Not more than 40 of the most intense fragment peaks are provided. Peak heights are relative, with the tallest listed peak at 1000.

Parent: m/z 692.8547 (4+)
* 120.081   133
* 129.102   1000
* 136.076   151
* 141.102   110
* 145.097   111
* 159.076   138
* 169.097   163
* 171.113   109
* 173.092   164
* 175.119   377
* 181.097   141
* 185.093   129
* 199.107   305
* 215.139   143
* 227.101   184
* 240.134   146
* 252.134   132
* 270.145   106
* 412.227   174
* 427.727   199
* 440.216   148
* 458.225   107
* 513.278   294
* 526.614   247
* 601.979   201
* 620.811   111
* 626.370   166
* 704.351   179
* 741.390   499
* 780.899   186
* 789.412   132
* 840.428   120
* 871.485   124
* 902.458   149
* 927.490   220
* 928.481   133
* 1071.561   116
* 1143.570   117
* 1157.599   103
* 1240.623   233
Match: LKEKETAAAEPTATSPSESVDLTGHAK [90%]
Matched intensity: 48%
Order not shown by the fragments: L1-A8, A9-E10, P11-S15, S17-E18, S19-V20, G24-K27
Peaks accounted for: 129.10 y1-H2O | 252.13 internal PTA-H2O | 270.15 internal PTA | 412.23 y4 | 427.73 b8-NH3^2 | 458.23 internal PTATS | 513.28 y5 | 620.81 y12^2 | 626.37 y6 | 741.39 y7 | 840.43 y17-H2O^2 | 871.49 b8 | 927.49 y9 | 1071.56 b10 | 1143.57 y11 | 1240.62 y12

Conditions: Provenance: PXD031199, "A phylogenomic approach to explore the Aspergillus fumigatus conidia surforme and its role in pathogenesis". Proteolysis was carried out with trypsin. MS used: Q Exactive HF.